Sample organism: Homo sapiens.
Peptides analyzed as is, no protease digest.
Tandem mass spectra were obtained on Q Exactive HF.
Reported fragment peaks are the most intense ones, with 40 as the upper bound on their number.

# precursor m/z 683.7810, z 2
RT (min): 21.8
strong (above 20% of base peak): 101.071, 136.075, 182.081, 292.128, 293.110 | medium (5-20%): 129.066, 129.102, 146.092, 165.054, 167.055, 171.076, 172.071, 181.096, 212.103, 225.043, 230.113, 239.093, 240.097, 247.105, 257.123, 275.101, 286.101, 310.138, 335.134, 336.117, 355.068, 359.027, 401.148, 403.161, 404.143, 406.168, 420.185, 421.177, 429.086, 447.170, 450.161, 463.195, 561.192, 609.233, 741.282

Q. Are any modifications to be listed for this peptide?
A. Negative.

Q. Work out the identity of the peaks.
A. {"y1": 182.081, "y2": 310.138, "b2": 292.128, "b3": 406.168, "b4": 463.195, "b6": 741.282, "y2-NH3": 293.110, "y3-H2O": 420.185, "b2-NH3": 275.101, "b5-NH3": 609.233, "internal-NG": 172.071, "internal-TQ-H2O": 212.103, "internal-TQ": 230.113, "internal-QQ": 257.123, "internal-NGY": 335.134, "internal-GYD": 336.117, "internal-NGYD": 450.161, "immonium Q": 101.071, "immonium Y": 136.075}

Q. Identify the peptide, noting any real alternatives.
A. YQNGYDSTQQY
Certainty: 0.99

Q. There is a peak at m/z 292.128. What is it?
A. The annotation at m/z 292.128 is b2, which stands for the first 2 residues (YQ), charge 1+.